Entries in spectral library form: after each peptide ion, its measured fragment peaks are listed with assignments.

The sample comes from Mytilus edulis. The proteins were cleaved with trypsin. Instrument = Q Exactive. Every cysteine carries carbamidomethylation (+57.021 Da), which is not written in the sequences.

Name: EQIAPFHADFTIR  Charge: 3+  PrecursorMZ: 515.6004
```
110.071:67 imm H
120.080:52 imm F
129.066:47
129.102:41
130.086:17
136.075:66
141.102:13
143.117:16
147.112:21
157.133:7 internal-IA-CO
158.092:7 y(1)-NH3
171.112:14
175.118:44 y(1)
185.127:16 internal-IA
187.144:65 internal-TI-CO
192.101:18
195.075:8
197.128:15 internal-TI-H2O
199.180:46
200.139:21
201.122:14
212.102:21
215.139:25 internal-TI
216.097:8
217.133:30
227.174:17
228.133:23
229.117:7
235.119:12
237.122:13
240.097:43 b(2)-H2O
246.180:7
251.149:13
258.108:14 b(2)
285.133:17 internal-FH
308.160:7
325.185:13
353.180:14 b(3)-H2O
382.185:12 internal-PFH
430.218:87
430.267:30
471.755:13
503.757:25 y(8)^2
508.750:8
536.319:41 y(4)
552.284:50 y(9)^2
577.333:21
583.353:7
587.800:21 y(10)^2
607.392:20
651.344:43 y(5)
676.401:17
722.380:100 y(6)
746.420:13
787.437:7
805.445:53
845.474:14
859.440:60 y(7)
918.526:17
934.510:6
942.502:33
1006.513:30 y(8)
1044.545:15
1103.554:14 y(9)
```
P(correct): 0.99

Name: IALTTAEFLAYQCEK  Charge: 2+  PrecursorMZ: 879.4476
```
126.054:10
129.102:80 y(1)-H2O
130.086:32 y(1)-NH3
133.042:24 imm C(cam)
136.075:95 imm Y
147.112:31 y(1)
154.219:10
157.097:14
157.132:14 a(2)
159.091:23
160.315:15
162.643:10
169.132:19
175.119:23
178.064:16
185.091:34
185.128:68 b(2)
197.128:25
200.138:33
201.087:18
201.123:28
215.137:18
225.098:29
228.133:31
235.106:20
258.144:19 y(2)-H2O
268.166:21
290.077:15
298.211:22 b(3)
307.139:15
322.187:18
341.146:25
369.211:28
436.182:42 y(3)
447.612:18
501.310:22
540.243:21
563.329:39
564.243:31 y(4)
678.355:20
727.305:78 y(5)
730.378:33
767.431:21
796.370:22
798.338:83 y(6)
866.408:21
911.420:76 y(7)
918.453:21
935.453:35
992.526:23
1058.496:85 y(8)
1081.586:27
1082.519:77
1137.523:24
1145.571:31
1187.517:30
1211.576:74
1258.577:74 y(10)
1359.620:36 y(11)
1371.604:100
1531.618:30
```
P(correct): 0.90

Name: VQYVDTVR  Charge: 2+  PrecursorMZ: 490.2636
```
69.070:5
70.065:29
72.081:88 imm V
74.060:7 imm T
84.044:10 imm Q-NH3
84.081:28
86.096:100
87.055:3
88.039:5 imm D
101.071:5 imm Q
102.055:3
104.053:6
110.071:18
113.071:7
115.086:4
117.102:31
120.080:15
129.102:28
130.086:8
131.081:5
136.075:31 imm Y
141.065:4
147.112:10
153.064:3
158.091:5 y(1)-NH3
159.076:6
170.091:14
173.128:7
175.118:28 y(1)
183.111:4
187.143:7
193.096:9
194.080:9
200.138:4 a(2)
201.123:6
211.106:13 b(2)-NH3
217.080:4
218.095:12
226.118:7
226.153:3
228.133:24 b(2)
235.143:4
237.122:4 y(4)-NH3^2
246.089:9
246.123:4
254.148:4
262.149:4
274.185:7 y(2)
317.668:3
345.158:6
375.233:26 y(3)
431.722:11 y(7)-H2O^2
529.306:6
535.262:4
589.328:20 y(5)
592.283:25
634.327:34
707.310:43
733.398:6
734.385:4 y(6)-H2O
752.389:61 y(6)
820.392:9
863.416:9 y(7)-NH3
880.443:4 y(7)
```
P(correct): 0.99

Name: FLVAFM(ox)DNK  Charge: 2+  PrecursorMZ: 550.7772
```
84.045:10
84.081:24 imm K-NH3
86.097:100 imm L/I
87.055:4 imm N
101.071:5
102.055:8
110.071:21
120.081:73 imm F
127.087:3
129.102:28 y(1)-H2O
130.086:8 y(1)-NH3
136.075:18
143.118:10 internal-VA-CO
147.113:14 y(1)
155.081:4
157.097:4
157.133:6
159.076:4
159.091:4
167.055:5
169.097:3
169.133:5
171.112:5 internal-VA
173.128:8
175.119:16
183.112:4
185.092:4
185.128:8
185.164:4
187.108:10
187.144:5
197.128:5
201.123:10
213.086:2
214.154:3
215.138:6
225.043:7
229.117:5
233.164:24 a(2)
235.105:3
239.094:14
240.134:4
243.132:7
244.165:4
258.143:4
260.196:4
261.159:18 b(2)
272.125:8
279.169:3
299.061:5
477.240:4 y(8)^2
517.271:5
564.780:5
606.276:3
616.340:5
654.874:6
657.829:4
670.287:5 y(5)
677.324:7 y(6)-CH4SO
741.323:10 y(6)
776.395:8 y(7)-CH4SO
818.421:5
840.394:6 b(7)
860.459:6
```
P(correct): 0.99

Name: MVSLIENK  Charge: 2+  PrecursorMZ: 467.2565
```
69.070:5
70.065:27
72.081:14 imm V
74.060:2
84.081:14 imm K-NH3
86.096:100 imm L/I
104.053:33 imm M
110.071:4
120.080:8
125.070:3
129.102:20 y(1)-H2O
130.086:9 y(1)-NH3
136.075:16
142.122:6
147.112:13 y(1)
155.117:4
158.099:38
173.128:7 internal-SL-CO
175.119:6
187.107:4 internal-VS
187.143:12
199.180:12 internal-LI-CO
201.122:11 internal-SL
203.120:75 a(2)
215.138:6 internal-IE-CO
226.117:5
227.174:7 internal-LI
231.115:12 b(2)
232.139:4
233.127:3
243.132:6 internal-IE
244.127:5 y(2)-NH3
256.142:4
258.143:5
261.154:19 y(2)
276.153:7
284.138:5
314.207:6 internal-SLI
315.201:15
318.128:4
330.163:7
337.149:3
355.163:3
372.185:11 y(3)-H2O
385.711:10
390.195:9 y(3)
392.214:3
431.210:4
443.248:5 internal-SLIE
487.283:5
488.279:4
502.321:4
503.278:8 y(4)
607.248:6
616.358:4 y(5)
617.348:4
673.360:9 b(6)
686.368:4 y(6)-NH3
703.396:25 y(6)
706.307:7
718.392:9
733.359:3
802.460:5 y(7)
819.435:9
```
P(correct): 0.99